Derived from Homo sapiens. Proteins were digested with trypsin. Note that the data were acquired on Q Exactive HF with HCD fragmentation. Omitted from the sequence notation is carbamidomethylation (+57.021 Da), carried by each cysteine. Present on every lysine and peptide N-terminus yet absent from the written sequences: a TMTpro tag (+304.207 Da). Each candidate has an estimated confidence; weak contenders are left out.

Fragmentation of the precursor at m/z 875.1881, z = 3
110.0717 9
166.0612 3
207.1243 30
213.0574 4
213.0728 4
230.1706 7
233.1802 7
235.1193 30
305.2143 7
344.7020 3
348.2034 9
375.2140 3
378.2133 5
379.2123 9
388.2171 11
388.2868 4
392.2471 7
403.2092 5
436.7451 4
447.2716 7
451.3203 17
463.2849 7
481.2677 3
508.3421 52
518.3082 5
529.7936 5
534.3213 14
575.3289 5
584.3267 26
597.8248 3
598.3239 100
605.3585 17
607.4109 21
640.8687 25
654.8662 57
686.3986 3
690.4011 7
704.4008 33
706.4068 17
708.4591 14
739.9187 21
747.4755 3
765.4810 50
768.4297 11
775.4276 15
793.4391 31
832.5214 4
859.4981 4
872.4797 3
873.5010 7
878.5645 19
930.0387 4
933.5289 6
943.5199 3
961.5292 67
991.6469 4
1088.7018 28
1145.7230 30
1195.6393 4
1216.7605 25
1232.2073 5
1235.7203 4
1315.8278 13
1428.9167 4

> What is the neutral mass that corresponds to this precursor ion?
2622.542 Da, i.e. (m/z − 1.00728) × 3.

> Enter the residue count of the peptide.
A total of 22 residues.

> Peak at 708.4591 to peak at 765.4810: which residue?
The gap equals 57.0219 and corresponds to glycine (G), which has a residue mass of 57.0215.

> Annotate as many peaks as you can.
y(1) (451.3203) | y(2) (508.3421) | y(3) (607.4109) | y(4) (708.4591) | y(5) (765.4810) | y(6) (878.5645) | y(7) (991.6469) | y(8) (1088.7018) | y(9) (1145.7230) | y(10) (1216.7605) | y(11) (1315.8278) | y(12) (1428.9167) | b(1) (392.2471) | b(2) (463.2849) | b(3) (534.3213) | b(4) (605.3585) | b(5) (706.4068) | b(6) (793.4391) | b(8) (961.5292) | b(10) (1195.6393) | b(10)++ (598.3239) | b(11)++ (654.8662) | b(12)++ (704.4008) | b(13)++ (739.9187) | b(14)++ (768.4297) | b(16)++ (873.5010) | b(17)++ (930.0387) | y(5)-H2O (747.4755) | b(6)-H2O (775.4276) | b(7)-H2O (872.4797) | b(8)-H2O (943.5199) | a(8) (933.5289) | internal PH-CO (207.1243) | internal PH (235.1193) | internal PHL (348.2034) | internal PAPH (403.2092) | internal PHLV (447.2716) | internal PHLVA (518.3082) | internal PHLVAG (575.3289) | H immonium (110.0717) | cleaved tag (305.2143)

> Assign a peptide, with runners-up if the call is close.
SAAATSPAPHLVAGPLLGTVGK [high]